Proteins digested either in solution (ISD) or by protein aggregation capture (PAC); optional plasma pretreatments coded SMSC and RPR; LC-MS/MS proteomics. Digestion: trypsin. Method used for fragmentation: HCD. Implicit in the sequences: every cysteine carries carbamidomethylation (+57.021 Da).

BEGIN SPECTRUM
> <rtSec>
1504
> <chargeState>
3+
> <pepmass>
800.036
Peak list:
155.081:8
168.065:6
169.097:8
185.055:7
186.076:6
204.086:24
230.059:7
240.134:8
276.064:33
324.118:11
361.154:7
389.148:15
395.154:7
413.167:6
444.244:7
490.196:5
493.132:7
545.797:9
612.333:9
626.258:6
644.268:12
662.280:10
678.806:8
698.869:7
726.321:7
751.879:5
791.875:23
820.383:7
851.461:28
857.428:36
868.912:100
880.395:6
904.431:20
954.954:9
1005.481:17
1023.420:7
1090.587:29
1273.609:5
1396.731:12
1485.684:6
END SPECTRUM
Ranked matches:
* CDITTAPGPPDQCKPPQVTCR [firm]
Modified residues: only the fixed ones; Theoretical neutral mass: 2397.0875 Da; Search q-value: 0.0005; Precursor neutral mass: 2397.086 Da; Stretches of unproven order: C1-D2, P10-D11, Q12-K14, P15-R21
Fragment assignments: internal PG (155.081) | internal AP (169.097) | b2 (276.064) | a3 (361.154) | b3 (389.148) | b4 (490.196) | b6-H2O (644.268) | b6 (662.280) | internal PPDQCK (726.321) | y13²⁺ (791.875) | y14²⁺ (820.383) | y7 (857.428) | y15²⁺ (868.912) | y16²⁺ (904.431) | y17²⁺ (954.954) | y18²⁺ (1005.481) | y10 (1273.609) | y12 (1485.684)